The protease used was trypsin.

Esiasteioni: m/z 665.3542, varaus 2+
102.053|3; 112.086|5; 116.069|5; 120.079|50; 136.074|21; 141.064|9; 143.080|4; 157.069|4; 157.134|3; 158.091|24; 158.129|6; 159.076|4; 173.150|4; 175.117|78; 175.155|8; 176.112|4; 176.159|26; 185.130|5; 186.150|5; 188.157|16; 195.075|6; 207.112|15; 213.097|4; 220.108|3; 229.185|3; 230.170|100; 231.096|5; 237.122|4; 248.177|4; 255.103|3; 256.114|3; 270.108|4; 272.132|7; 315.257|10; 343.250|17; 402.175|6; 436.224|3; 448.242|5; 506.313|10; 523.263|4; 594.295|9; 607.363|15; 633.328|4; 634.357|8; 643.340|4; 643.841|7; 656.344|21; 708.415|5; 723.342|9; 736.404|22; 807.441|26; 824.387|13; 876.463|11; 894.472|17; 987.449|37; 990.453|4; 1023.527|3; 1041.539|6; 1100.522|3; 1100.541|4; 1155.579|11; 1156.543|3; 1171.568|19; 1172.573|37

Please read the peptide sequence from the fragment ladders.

The precursor ion at m/z 665.3542 carries charge 2+, so its neutral mass is 1328.694 Da.

Starting from water plus a proton (19.018), the y series reads from the C-terminus:
y1 175.117: +156.099 = R
y3 436.224: +261.107 = a mass that would fit F + N
y4 523.263: +87.039 = S
y5 594.295: +71.032 = A
y6 723.342: +129.047 = E
y7 824.387: +101.045 = T
y8 987.449: +163.062 = Y
What is left from the last y ion to MH+: 342.25 = L/I with the terminal +229.16

Beginning at a proton (1.007), read the b ions from the N-terminus:
b1 343.250: +342.243 = L/I with the terminal +229.16
b2 506.313: +163.063 = Y
b3 607.363: +101.050 = T
b4 736.404: +129.041 = E
b5 807.441: +71.037 = A
b6 894.472: +87.031 = S
b7 1041.539: +147.067 = F
b8 1155.579: +114.040 = N
Between the last b ion and the whole peptide (MH+ - H2O): 156.11 = R

Assigned peptide [TMT6plex]-LYTEASFNR, theoretical mass 1328.693 Da. Telling L from I takes more than these masses.

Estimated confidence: high, 99%
What each peak is: 102.053 = immonium E, 112.086 = immonium R-NH3, 120.079 = immonium F, 136.074 = immonium Y, 141.064 = internal AS-H2O, 158.091 = y1-NH3, 159.076 = internal AS, 175.117 = y1, 230.170 = cleaved tag, 231.096 = internal TE, 272.132 = y2-NH3, 315.257 = a1, 343.250 = b1, 436.224 = y3, 506.313 = b2, 523.263 = y4, 594.295 = y5, 607.363 = b3, 656.344 = prec-H2O 2+, 723.342 = y6, 736.404 = b4, 807.441 = b5, 824.387 = y7, 876.463 = b6-H2O, 894.472 = b6, 987.449 = y8, 1023.527 = b7-H2O, 1041.539 = b7, 1155.579 = b8